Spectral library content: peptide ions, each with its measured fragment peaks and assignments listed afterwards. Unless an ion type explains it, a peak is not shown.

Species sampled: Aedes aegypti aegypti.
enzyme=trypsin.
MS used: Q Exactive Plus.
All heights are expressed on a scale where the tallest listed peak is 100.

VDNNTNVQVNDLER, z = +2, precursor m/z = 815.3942
101.0711 / 4 immonium Q
175.1190 / 28 y1
187.1074 / 4 a2
215.1020 / 16 b2
216.0976 / 9 internal NT
229.0927 / 11 internal NN
230.0774 / 14 internal DN
304.1604 / 10 y2
312.1270 / 4 internal NNT-H2O
329.1442 / 10 b3
330.1392 / 7 internal NNT
417.2456 / 24 y3
443.1901 / 4 b4
445.1670 / 8 internal DNNT
526.2228 / 9 b5-H2O
527.2145 / 4 b5-NH3
532.2712 / 13 y4
544.2355 / 10 b5
641.2558 / 14 b6-NH3
646.3141 / 55 y5
658.2757 / 8 b6
740.3187 / 9 b7-NH3
745.3834 / 50 y6
757.3421 / 8 b7
855.4255 / 14 y7-H2O
856.4164 / 25 y7-NH3
873.4410 / 100 y7
972.5087 / 56 y8
1069.5237 / 8 y9-NH3
1086.5515 / 60 y9
1187.5970 / 38 y10
1301.6326 / 10 y11
Estimated probability: 99%